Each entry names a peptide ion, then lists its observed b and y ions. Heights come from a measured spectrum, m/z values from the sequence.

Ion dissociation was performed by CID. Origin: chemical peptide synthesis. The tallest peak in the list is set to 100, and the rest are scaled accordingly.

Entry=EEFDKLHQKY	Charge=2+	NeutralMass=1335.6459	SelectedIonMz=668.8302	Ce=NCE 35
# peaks
259.092 -> 6 [b2]
310.176 -> 18 [y2]
408.740 -> 15 [y6^2]
438.235 -> 12 [y3]
514.246 -> 6 [b8^2]
521.188 -> 6 [b4]
539.788 -> 55 [y8^2]
575.294 -> 30 [y4]
578.293 -> 100 [b9^2]
604.309 -> 21 [y9^2]
649.283 -> 3 [b5]
688.378 -> 15 [y5]
762.367 -> 12 [b6]
816.473 -> 30 [y6]
899.426 -> 27 [b7]
931.500 -> 9 [y7]
1027.484 -> 18 [b8]
1078.568 -> 9 [y8]

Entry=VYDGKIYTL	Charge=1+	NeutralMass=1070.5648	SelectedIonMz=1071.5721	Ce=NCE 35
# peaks
378.166 -> 5 [b3]
396.213 -> 2 [y3]
435.187 -> 6 [b4]
563.282 -> 37 [b5]
637.392 -> 3 [y5]
676.366 -> 100 [b6]
694.413 -> 17 [y6]
809.440 -> 11 [y7]
839.430 -> 96 [b7]
940.477 -> 85 [b8]
972.504 -> 3 [y8]

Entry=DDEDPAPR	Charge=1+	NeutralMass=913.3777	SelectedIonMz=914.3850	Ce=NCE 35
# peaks
440.262 -> 100 [y4]
555.289 -> 4 [y5]
643.221 -> 1 [b6]
684.331 -> 23 [y6]
799.358 -> 15 [y7]

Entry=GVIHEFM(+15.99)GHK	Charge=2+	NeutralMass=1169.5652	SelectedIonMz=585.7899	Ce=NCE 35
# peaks
270.181 -> 4 [b3]
284.172 -> 4 [y2]
341.193 -> 5 [y3]
407.240 -> 20 [b4]
451.203 -> 100 [y7^2]
488.229 -> 5 [y4]
507.745 -> 85 [y8^2]
512.737 -> 36 [b9^2]
536.283 -> 29 [b5]
557.279 -> 5 [y9^2]
635.297 -> 31 [y5]
683.351 -> 9 [b6]
764.340 -> 56 [y6]
830.387 -> 9 [b7]
887.408 -> 9 [b8]
901.398 -> 47 [y7]
1014.483 -> 5 [y8]
1024.467 -> 20 [b9]

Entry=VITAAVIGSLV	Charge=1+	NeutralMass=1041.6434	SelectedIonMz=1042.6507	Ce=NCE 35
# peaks
555.350 -> 14 [b6]
668.434 -> 21 [b7]
725.456 -> 31 [b8]
812.488 -> 41 [b9]
925.572 -> 100 [b10]

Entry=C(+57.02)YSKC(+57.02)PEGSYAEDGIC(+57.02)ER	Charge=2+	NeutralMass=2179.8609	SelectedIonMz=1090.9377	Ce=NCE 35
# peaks
324.101 -> 3 [b2]
411.133 -> 6 [b3]
464.192 -> 8 [y3]
539.228 -> 8 [b4]
577.276 -> 1 [y4]
616.739 -> 3 [b10^2]
634.298 -> 64 [y5]
652.258 -> 4 [b11^2]
699.259 -> 12 [b5]
749.325 -> 13 [y6]
821.827 -> 5 [y14^2]
859.345 -> 1 [b15^2]
878.367 -> 92 [y7]
885.875 -> 8 [y15^2]
925.354 -> 10 [b7]
929.391 -> 14 [y16^2]
949.404 -> 14 [y8]
982.376 -> 1 [b8]
1010.922 -> 1 [y17^2]
1069.408 -> 3 [b9]
1112.468 -> 8 [y9]
1199.500 -> 5 [y10]
1232.471 -> 4 [b10]
1256.521 -> 26 [y11]
1303.508 -> 5 [b11]
1385.564 -> 5 [y12]
1432.551 -> 5 [b12]
1482.617 -> 100 [y13]
1547.578 -> 29 [b13]
1642.647 -> 30 [y14]
1717.683 -> 3 [b15]